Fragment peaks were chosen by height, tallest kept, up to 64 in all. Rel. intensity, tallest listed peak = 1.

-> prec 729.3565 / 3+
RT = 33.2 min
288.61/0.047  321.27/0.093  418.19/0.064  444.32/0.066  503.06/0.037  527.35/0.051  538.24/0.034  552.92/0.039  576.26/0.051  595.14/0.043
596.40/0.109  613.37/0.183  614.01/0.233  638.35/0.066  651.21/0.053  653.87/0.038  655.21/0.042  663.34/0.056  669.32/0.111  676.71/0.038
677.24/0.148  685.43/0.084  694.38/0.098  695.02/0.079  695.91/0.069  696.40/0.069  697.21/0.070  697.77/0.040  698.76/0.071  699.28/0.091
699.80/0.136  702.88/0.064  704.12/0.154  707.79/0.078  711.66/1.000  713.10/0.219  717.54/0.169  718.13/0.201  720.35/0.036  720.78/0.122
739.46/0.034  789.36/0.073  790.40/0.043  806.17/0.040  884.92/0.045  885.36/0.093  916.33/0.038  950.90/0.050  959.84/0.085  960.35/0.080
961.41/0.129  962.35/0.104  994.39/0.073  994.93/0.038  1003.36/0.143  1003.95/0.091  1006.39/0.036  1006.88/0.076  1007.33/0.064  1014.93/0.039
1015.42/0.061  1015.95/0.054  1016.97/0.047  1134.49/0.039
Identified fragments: 418.19 (y3); 789.36 (y6); 961.41 (y8); 613.37 (b8++); 699.80 (b10++); 885.36 (b13++); 696.40 (b3-NH3); 685.43 (a3); 790.40 (y6 M+1)
Suggested sequence: (+304.21)-RDHQLVGDGDQQDQDR
Estimated probability: 99%
Calculated monoisotopic mass: 2185.0433 Da
Precursor error: +2.0 ppm
Share of listed intensity explained: 14%
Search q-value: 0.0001

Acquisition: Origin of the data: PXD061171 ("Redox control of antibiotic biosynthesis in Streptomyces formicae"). The sample under study is from Streptomyces formicae. Experimental condition: material: whole-cell biomass; medium: SFM agar; time: 5 days growth. Protein digestion was performed with trypsin. The spectra come from Orbitrap Eclipse, and fragmentation was by CID. Fragment masses are of low resolution, good to about 0.5 m/z.